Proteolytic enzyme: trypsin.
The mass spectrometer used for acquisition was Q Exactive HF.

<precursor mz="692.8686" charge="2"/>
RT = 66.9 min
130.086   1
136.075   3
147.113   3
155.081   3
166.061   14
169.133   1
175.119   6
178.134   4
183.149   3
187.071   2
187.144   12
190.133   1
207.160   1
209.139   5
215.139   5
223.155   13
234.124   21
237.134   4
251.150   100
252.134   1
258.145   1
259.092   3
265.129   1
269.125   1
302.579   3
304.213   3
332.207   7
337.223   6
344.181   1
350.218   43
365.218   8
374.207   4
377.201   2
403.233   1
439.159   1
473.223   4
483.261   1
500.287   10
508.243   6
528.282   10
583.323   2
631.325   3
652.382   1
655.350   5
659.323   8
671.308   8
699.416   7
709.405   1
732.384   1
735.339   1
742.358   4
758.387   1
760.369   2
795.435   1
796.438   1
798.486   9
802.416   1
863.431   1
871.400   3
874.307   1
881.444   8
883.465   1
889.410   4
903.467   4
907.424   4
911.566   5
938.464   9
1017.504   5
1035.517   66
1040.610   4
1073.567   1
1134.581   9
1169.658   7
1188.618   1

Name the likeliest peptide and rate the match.
1. LHVPGPLYMTEK, secure, 99%

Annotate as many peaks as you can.
147.113 → y1
377.201 → y3
508.243 → y4
671.308 → y5
881.444 → y7
938.464 → y8
1035.517 → y9
1134.581 → y10
251.150 → b2
350.218 → b3
130.086 → y1-NH3
258.145 → y2-H2O
863.431 → y7-H2O
1017.504 → y9-H2O
332.207 → b3-H2O
223.155 → a2
155.081 → int PG
209.139 → int HV-CO
237.134 → int HV
252.134 → int PGP
365.218 → int PGPL
374.207 → int PLY
528.282 → int PGPLY
659.323 → int PGPLYM
735.339 → int PLYMTE
136.075 → imm. Y

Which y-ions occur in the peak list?
y1, y3, y4, y5, y7, y8, y9 and y10.

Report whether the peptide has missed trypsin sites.
None were missed.